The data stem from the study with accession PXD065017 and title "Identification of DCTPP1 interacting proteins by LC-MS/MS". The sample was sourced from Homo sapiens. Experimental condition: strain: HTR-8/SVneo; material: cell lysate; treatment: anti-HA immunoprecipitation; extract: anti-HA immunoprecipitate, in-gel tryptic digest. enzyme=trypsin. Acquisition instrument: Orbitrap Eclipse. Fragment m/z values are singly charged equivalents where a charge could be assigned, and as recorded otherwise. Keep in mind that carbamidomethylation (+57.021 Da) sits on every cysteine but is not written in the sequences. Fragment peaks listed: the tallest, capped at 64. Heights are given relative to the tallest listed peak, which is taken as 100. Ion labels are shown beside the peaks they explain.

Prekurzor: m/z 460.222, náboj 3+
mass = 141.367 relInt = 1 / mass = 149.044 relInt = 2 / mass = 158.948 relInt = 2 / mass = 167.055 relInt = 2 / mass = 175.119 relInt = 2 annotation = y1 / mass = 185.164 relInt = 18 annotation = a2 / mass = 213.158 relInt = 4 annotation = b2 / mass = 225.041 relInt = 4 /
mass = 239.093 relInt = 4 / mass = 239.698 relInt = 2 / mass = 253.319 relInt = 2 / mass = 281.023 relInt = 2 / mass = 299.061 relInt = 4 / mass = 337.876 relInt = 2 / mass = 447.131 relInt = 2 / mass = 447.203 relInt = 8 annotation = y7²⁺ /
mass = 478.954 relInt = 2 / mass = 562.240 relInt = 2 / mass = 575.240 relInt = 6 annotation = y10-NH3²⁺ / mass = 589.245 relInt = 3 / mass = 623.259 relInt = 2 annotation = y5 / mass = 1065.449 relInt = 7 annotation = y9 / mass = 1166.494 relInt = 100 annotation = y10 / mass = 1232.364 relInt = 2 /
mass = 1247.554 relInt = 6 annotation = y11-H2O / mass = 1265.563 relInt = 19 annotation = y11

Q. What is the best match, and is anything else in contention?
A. LVTGDRNNSSCR 99%

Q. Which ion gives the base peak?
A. The peak at m/z 1166.494 is y10: the last 10 residues (TGDRNNSSCR), charge 1+.

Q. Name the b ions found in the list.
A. b2.

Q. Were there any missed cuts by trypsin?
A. Yes: after R6 (1 in all).

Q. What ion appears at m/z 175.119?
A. m/z 175.119 is identified as y1, representing the last residue (R), charge 1+.